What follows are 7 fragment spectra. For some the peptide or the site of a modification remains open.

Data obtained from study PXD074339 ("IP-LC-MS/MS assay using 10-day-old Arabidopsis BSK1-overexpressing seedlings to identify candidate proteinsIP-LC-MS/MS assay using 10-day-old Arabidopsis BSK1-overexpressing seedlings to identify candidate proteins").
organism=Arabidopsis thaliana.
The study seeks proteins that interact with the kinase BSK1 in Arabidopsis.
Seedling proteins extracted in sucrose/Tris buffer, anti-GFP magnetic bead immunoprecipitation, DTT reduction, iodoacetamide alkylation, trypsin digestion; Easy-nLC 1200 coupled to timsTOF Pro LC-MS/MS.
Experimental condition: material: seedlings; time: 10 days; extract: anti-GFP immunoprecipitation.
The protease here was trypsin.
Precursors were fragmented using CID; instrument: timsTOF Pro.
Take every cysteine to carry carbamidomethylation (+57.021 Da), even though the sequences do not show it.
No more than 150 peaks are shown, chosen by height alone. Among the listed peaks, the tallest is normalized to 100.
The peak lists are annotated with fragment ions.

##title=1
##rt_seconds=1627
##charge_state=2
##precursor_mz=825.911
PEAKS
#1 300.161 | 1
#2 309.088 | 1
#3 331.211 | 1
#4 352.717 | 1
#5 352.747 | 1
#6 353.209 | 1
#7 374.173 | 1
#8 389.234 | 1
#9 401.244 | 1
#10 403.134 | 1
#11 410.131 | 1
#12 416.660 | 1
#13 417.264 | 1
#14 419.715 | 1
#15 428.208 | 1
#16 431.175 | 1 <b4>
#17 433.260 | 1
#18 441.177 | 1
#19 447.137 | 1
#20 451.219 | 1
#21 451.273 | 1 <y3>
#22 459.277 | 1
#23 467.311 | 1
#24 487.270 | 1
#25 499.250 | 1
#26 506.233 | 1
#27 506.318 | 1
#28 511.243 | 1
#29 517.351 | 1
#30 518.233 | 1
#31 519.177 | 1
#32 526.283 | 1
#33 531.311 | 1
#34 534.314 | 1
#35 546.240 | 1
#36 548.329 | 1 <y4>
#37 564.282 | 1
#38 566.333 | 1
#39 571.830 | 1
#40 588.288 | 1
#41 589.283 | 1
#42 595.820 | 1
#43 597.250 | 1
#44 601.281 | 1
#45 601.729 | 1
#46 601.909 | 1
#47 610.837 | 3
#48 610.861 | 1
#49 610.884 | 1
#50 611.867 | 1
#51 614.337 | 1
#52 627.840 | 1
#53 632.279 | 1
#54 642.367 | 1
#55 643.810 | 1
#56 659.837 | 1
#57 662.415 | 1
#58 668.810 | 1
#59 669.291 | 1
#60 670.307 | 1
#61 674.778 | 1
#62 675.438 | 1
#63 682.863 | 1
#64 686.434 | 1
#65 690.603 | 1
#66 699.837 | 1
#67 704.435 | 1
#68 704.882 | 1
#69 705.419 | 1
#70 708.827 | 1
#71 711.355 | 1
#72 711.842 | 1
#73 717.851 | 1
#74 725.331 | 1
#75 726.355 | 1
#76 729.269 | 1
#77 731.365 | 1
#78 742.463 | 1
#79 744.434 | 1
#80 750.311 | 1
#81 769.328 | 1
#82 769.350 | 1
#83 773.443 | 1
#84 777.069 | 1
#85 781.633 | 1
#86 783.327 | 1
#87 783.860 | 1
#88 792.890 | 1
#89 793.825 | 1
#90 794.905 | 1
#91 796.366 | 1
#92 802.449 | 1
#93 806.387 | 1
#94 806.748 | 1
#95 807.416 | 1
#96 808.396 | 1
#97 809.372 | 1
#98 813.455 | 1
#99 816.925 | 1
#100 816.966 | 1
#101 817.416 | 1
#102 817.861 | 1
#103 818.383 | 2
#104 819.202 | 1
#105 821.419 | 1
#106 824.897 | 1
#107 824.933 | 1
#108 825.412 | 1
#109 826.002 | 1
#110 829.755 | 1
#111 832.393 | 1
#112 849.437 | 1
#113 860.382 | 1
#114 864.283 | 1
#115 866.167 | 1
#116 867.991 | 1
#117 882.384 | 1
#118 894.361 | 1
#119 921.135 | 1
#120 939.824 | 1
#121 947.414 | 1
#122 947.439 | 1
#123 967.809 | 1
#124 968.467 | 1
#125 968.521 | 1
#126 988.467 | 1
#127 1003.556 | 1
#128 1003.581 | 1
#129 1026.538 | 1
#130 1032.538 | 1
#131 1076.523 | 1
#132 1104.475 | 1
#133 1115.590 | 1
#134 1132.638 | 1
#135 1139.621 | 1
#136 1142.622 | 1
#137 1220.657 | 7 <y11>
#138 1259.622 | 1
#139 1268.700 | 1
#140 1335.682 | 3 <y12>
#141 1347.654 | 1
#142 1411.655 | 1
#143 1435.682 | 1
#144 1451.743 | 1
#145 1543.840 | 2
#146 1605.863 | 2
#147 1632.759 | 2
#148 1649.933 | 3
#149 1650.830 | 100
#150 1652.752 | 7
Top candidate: SLDDGGSTVDRPYLR (low)

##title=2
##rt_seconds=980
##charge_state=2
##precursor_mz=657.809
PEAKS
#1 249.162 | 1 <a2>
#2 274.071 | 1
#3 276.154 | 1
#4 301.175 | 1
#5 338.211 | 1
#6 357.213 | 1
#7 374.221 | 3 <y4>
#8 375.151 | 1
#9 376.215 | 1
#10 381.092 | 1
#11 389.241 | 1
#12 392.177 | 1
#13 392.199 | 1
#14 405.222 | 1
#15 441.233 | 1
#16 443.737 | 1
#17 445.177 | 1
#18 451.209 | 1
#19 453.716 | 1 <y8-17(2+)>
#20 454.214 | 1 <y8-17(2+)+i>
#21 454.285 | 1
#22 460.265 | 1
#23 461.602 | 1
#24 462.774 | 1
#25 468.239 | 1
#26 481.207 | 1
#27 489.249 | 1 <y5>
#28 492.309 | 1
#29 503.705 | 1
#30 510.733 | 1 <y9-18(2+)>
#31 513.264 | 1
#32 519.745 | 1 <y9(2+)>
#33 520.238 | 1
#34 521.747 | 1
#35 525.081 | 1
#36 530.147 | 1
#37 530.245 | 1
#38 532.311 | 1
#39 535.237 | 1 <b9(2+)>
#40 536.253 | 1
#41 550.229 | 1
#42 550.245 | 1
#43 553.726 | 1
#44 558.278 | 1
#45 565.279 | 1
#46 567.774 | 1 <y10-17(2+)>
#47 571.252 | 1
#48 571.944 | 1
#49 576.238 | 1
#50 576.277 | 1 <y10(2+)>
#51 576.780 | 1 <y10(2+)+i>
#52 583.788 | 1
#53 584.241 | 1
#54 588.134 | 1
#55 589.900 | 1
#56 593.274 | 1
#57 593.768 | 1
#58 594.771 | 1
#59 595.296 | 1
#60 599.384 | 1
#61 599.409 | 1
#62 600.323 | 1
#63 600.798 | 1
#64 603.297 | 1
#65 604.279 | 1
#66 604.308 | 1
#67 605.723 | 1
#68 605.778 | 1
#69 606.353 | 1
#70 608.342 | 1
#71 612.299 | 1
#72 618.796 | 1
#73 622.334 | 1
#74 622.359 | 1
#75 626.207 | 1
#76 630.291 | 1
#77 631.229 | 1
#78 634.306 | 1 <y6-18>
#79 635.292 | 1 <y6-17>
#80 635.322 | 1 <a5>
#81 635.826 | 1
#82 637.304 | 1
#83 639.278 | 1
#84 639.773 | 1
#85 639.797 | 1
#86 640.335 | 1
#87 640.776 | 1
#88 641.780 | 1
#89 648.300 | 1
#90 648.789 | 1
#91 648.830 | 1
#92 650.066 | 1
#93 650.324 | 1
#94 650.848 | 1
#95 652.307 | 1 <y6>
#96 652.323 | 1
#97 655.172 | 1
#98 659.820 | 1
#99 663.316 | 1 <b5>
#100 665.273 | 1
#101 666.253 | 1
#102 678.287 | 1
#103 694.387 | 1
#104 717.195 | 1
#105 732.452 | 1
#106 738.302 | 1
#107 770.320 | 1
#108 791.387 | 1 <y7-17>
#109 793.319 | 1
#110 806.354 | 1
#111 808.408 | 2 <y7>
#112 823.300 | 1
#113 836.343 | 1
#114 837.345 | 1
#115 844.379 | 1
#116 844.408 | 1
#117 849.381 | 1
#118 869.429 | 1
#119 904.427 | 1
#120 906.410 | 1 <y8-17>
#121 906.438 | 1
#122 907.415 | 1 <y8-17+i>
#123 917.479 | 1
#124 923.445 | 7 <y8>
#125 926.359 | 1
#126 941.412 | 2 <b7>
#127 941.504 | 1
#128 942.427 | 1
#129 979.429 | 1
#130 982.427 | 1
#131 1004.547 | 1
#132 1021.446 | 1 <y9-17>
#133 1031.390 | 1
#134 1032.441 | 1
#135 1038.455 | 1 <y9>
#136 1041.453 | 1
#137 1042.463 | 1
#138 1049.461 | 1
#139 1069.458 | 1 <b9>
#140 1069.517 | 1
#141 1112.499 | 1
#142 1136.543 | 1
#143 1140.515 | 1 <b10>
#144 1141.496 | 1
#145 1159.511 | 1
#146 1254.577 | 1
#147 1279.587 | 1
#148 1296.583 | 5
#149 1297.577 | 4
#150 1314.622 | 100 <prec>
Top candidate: YIDDRYDGAAR (high)
Modifications: none

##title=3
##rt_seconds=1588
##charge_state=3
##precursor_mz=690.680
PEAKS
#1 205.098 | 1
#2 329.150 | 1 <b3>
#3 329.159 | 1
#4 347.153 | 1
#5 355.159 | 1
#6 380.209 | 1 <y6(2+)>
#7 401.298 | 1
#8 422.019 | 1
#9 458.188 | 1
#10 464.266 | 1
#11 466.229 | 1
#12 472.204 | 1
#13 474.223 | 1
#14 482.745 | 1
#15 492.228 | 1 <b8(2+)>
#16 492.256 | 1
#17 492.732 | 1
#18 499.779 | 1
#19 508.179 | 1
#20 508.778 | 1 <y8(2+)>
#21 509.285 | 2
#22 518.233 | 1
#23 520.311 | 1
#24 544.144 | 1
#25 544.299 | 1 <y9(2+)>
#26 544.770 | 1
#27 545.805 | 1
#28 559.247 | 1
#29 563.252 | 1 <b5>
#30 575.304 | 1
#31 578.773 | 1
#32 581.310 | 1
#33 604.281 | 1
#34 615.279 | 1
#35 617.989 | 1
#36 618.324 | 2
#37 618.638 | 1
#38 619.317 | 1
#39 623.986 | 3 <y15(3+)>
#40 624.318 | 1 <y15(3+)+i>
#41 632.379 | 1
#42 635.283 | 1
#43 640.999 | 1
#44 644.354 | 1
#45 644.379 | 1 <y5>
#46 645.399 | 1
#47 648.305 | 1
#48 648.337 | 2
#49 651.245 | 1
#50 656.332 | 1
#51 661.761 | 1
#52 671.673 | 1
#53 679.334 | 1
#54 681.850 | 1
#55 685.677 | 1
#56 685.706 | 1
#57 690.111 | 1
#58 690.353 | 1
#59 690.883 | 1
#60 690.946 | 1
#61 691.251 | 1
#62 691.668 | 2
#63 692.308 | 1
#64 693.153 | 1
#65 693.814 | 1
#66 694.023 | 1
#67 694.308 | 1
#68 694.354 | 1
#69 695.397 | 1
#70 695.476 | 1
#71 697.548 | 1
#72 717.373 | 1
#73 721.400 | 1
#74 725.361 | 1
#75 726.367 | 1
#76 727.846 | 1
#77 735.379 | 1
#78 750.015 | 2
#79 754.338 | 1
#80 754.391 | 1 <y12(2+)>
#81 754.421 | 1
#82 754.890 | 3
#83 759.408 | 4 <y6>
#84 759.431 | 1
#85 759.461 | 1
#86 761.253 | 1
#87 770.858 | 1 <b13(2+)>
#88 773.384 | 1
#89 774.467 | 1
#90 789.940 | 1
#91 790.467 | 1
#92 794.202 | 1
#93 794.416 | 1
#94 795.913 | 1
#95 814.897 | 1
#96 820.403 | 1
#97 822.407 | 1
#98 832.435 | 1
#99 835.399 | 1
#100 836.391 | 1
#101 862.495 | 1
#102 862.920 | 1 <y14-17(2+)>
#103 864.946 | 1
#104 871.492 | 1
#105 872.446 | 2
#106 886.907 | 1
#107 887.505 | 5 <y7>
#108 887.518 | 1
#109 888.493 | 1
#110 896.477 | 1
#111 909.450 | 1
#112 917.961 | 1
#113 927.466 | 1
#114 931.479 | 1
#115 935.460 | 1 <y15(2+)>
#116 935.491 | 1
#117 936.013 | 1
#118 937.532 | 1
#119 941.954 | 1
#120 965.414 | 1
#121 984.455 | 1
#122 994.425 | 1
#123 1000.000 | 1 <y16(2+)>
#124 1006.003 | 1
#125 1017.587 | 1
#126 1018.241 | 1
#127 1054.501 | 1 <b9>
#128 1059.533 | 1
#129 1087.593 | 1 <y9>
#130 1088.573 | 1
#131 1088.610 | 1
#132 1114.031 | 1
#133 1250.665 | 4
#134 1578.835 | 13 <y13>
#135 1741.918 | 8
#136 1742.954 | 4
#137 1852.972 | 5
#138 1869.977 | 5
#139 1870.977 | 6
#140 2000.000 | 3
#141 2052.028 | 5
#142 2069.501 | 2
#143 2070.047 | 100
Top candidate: AEQYAKEYAEKDNELIR (high)
Modifications: none

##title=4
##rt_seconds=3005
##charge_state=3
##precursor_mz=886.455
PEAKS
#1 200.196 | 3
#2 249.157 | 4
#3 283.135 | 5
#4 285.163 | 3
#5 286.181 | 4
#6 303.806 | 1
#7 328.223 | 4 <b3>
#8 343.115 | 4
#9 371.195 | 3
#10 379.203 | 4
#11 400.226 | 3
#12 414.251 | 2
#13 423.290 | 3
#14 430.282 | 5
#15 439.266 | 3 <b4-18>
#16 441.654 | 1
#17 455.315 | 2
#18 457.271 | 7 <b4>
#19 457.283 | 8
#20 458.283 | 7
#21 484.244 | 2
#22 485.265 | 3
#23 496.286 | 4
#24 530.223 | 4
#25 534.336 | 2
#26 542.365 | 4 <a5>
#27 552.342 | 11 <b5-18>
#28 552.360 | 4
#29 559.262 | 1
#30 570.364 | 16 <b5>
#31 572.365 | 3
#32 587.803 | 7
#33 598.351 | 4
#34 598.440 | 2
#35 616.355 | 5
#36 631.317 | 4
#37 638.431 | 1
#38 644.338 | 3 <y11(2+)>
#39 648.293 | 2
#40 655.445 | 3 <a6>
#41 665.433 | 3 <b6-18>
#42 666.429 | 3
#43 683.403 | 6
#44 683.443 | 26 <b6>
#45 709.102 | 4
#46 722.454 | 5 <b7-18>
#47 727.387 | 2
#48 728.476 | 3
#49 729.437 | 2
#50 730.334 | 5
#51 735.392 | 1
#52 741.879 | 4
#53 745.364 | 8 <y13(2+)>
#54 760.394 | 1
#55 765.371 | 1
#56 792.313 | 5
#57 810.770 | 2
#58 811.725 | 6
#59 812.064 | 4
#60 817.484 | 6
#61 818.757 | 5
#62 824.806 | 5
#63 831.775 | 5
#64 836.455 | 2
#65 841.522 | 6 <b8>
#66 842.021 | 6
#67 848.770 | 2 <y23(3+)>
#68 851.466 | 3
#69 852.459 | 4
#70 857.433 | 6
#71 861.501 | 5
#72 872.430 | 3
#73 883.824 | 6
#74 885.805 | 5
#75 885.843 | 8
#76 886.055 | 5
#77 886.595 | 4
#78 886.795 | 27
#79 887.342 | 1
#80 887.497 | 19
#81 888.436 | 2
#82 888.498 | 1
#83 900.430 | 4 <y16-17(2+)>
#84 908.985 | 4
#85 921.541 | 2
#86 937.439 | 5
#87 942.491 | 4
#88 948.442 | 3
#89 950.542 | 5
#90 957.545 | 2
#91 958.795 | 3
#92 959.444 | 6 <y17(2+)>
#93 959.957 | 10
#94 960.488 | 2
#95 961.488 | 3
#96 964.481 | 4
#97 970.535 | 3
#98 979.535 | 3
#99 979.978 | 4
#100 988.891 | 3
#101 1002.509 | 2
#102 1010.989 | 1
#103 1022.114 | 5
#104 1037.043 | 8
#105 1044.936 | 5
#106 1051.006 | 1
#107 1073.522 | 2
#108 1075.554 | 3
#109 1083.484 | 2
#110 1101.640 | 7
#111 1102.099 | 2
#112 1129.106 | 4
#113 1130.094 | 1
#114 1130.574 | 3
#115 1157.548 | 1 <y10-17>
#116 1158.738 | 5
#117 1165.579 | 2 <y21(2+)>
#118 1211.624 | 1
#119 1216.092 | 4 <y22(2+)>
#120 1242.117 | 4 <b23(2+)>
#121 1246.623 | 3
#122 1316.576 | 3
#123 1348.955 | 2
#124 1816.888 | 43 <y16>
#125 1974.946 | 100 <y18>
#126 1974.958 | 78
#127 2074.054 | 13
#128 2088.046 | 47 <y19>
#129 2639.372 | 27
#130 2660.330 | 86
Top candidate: LLTELLGTPTESDLGFTHNEDAKR (high)
Modifications: none

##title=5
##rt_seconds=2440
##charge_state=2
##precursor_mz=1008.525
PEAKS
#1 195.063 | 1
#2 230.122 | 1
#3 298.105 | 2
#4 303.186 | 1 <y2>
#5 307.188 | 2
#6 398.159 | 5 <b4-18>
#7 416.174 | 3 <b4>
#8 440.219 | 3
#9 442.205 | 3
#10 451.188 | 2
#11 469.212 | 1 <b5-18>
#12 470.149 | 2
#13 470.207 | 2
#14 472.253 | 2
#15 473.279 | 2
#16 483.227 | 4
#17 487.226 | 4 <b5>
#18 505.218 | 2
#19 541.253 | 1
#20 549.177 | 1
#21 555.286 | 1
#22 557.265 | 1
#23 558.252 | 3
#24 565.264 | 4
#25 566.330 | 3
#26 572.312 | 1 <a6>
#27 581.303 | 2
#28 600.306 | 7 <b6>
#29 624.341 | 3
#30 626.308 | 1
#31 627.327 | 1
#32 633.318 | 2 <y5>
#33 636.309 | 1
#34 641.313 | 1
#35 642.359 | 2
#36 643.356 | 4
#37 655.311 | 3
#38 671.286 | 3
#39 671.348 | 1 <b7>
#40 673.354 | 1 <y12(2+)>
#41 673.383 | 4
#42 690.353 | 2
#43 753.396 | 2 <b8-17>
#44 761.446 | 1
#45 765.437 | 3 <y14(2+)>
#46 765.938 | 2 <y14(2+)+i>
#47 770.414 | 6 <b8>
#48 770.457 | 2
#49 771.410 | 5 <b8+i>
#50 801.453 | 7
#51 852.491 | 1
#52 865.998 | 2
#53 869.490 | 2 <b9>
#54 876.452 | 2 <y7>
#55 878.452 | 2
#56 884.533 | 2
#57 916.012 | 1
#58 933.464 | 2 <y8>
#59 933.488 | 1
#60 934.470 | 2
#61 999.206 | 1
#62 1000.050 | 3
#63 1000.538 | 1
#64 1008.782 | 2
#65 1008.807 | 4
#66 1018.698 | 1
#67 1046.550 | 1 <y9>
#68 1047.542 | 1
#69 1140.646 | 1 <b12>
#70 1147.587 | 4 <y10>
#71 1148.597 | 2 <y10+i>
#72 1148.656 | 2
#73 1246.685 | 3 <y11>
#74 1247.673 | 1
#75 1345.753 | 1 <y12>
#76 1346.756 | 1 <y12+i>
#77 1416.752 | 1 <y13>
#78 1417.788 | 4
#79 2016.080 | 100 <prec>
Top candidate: GETQALAVVTLGDKQMAQR (very high)
Modifications: none

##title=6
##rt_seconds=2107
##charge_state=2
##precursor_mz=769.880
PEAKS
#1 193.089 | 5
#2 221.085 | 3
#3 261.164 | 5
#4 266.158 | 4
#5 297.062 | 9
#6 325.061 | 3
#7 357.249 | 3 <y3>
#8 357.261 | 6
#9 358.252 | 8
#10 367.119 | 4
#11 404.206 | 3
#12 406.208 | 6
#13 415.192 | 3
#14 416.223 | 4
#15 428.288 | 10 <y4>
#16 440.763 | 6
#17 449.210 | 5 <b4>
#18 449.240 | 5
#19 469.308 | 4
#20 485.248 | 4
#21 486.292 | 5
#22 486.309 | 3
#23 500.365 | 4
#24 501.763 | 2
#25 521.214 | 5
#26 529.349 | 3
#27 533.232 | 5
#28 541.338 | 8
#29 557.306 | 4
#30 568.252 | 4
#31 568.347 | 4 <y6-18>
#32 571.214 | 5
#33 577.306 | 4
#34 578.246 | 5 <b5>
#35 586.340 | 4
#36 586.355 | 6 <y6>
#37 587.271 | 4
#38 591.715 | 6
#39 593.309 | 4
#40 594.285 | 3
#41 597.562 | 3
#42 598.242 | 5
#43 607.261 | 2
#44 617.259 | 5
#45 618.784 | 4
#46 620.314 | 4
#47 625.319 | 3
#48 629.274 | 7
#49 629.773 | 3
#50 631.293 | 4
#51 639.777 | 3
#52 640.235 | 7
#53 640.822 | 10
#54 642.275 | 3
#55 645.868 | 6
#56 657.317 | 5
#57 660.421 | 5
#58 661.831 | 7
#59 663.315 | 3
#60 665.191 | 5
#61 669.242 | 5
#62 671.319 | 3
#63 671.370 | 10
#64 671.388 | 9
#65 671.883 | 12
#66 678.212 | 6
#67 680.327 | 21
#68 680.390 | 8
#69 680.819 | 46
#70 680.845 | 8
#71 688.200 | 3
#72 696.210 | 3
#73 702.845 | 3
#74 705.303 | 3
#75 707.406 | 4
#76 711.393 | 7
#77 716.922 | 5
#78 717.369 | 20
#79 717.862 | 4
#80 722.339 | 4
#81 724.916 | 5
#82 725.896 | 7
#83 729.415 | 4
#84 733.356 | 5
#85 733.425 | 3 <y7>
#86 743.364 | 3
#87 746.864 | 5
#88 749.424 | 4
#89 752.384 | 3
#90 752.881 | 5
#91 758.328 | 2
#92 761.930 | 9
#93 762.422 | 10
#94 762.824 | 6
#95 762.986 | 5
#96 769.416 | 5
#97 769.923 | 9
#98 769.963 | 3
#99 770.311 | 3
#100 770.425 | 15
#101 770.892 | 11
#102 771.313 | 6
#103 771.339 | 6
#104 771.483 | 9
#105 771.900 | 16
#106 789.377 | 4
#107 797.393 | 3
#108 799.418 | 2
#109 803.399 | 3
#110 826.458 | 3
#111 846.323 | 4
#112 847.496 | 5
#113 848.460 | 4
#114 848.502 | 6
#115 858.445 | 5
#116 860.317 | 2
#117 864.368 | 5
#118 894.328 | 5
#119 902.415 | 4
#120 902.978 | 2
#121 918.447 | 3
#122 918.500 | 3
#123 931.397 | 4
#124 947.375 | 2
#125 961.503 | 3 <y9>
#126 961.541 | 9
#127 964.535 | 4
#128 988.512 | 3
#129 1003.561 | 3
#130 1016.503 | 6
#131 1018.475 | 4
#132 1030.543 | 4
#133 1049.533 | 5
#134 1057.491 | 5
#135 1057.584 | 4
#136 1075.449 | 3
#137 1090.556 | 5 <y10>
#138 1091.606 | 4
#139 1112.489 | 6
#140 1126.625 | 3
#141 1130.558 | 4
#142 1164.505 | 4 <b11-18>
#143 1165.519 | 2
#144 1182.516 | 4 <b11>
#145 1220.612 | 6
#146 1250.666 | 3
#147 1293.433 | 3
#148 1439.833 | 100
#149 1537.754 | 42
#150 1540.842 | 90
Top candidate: YGVEENNFGTAPLK (high)
Modifications: none

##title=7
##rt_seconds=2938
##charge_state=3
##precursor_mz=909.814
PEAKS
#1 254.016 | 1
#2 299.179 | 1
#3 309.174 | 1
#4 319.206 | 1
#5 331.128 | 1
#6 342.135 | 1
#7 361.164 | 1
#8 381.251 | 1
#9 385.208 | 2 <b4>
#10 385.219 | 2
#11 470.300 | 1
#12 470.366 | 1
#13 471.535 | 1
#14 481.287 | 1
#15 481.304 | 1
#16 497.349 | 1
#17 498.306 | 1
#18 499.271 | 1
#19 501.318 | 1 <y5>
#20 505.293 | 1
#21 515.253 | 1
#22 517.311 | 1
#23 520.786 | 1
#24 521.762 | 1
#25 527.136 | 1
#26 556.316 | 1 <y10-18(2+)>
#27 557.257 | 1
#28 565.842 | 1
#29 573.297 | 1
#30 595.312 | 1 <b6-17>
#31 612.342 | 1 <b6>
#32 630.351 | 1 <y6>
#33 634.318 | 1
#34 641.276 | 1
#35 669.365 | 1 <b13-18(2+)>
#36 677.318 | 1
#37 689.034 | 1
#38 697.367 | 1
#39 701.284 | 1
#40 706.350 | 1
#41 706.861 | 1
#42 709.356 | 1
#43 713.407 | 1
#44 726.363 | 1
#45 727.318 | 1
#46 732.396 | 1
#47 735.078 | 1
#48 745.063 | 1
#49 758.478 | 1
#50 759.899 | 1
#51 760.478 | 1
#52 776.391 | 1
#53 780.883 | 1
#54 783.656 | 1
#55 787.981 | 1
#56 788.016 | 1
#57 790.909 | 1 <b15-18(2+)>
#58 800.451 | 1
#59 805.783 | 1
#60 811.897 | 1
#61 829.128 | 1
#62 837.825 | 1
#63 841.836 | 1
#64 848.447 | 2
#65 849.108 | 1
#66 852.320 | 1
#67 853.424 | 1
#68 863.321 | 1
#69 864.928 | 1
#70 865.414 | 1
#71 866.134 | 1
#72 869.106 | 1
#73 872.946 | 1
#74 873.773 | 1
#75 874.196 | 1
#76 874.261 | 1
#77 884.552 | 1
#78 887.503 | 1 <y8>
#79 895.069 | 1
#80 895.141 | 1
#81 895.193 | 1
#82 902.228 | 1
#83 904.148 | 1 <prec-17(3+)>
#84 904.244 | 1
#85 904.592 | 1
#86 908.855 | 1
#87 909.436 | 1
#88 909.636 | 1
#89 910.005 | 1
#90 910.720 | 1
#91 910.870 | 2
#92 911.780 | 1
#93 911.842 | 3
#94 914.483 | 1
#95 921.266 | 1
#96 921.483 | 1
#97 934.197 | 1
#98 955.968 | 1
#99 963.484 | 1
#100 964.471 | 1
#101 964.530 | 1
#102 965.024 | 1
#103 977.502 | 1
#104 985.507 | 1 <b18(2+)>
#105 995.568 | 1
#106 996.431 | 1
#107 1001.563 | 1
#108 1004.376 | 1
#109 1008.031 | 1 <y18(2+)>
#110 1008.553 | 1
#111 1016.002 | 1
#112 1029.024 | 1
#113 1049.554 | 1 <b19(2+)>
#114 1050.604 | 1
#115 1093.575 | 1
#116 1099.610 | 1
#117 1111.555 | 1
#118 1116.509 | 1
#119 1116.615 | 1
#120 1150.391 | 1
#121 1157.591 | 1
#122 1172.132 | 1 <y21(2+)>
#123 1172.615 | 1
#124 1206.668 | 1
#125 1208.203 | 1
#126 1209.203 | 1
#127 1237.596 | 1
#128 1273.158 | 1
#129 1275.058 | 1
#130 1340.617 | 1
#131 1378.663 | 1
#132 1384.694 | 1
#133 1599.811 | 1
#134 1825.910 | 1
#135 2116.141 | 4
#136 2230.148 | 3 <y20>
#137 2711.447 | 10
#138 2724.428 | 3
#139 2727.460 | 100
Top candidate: IAEALNTSGLQEKQDELEKELAAAR (low)